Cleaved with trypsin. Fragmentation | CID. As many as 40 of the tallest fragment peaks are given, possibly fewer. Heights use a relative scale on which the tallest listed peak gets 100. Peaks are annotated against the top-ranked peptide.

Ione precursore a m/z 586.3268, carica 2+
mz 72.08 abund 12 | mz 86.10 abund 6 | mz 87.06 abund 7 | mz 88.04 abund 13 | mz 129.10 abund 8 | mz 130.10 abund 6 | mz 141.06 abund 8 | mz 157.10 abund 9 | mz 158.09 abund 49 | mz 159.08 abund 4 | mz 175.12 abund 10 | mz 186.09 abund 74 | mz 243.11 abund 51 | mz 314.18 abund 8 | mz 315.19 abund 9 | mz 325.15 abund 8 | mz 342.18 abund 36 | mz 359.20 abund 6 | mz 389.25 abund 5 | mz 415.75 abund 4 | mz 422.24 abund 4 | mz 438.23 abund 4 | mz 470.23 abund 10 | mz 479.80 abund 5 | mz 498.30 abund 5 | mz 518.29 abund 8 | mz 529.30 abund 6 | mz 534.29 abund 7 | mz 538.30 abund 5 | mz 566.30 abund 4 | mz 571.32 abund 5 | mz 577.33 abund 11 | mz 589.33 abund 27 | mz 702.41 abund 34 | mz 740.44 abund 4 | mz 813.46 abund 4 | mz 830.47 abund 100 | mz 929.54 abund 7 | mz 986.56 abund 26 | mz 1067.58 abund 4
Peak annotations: 830.47 y7, 186.09 b2, 243.11 b3, 158.09 a2, 342.18 b4, 702.41 y6, 589.33 y5, 986.56 y9, 72.08 immonium V, 577.33 prec-H2O++, 470.23 b5, 175.12 y1, 157.10 int GV, 129.10 int GV-CO, 325.15 b4-NH3, 518.29 y4, 314.18 a4, 87.06 a1, 929.54 y8, 529.30 y10++, 86.10 immonium L/I, 571.32 y5-H2O, 389.25 y3, 415.75 y7++, 566.30 b6-NH3
Candidate: NAGVQLAETLR
Confidence: 0.99
Elemental formula: C49H86N16O17 | Monoisotopic mass: 1170.6357 Da | Precursor mass error: +2.9 ppm | Intensity explained: 85% | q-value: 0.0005 | Measured neutral mass: 1170.639 Da | Order not shown by the fragments: T9-L10